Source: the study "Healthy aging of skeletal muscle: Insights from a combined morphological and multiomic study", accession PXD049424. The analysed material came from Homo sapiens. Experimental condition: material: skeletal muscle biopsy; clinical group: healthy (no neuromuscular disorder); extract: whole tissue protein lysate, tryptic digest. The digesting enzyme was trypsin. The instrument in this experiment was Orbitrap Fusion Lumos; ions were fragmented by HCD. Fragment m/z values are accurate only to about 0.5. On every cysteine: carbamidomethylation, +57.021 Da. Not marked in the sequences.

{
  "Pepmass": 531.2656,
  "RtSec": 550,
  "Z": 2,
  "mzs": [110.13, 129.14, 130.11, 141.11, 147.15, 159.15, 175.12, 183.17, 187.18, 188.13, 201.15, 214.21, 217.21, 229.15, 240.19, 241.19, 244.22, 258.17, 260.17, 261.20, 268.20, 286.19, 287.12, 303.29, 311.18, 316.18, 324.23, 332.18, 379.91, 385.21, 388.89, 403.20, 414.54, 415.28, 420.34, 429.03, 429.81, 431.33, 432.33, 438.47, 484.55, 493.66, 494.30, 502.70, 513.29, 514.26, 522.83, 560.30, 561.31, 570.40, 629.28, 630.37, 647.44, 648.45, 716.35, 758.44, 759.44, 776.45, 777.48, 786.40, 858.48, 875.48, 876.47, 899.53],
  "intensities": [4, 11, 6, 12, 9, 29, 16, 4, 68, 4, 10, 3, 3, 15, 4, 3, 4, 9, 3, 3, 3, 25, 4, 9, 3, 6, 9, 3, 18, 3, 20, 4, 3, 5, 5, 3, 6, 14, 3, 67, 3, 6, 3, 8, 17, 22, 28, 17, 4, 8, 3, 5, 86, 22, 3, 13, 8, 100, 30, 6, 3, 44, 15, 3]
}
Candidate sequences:
  GEVESEQKR, confident, 99%
Molecular formula: C42H72N14O18 | Calculated mass: 1060.5149 Da | Mass error: +1.6 ppm | Bond coverage: 7 of 8 | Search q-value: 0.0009 | Specificity: one end was not made by the enzyme
Peak identities: {"y1": 175.12, "y2": 303.29, "y3": 431.33, "y4": 560.30, "y5": 647.44, "y5++": 324.23, "y6": 776.45, "y6++": 388.89, "y7": 875.48, "y7++": 438.47, "b2": 187.18, "b3": 286.19, "b4": 415.28, "y5-NH3": 630.37, "y6-H2O": 758.44, "y6-H2O++": 379.91, "y7-NH3": 858.48, "b3-H2O": 268.20, "a2": 159.15, "a3": 258.17, "y3 13C": 432.33, "y4 13C": 561.31, "y5 13C": 648.45, "y6 13C": 777.48, "y7 13C": 876.47}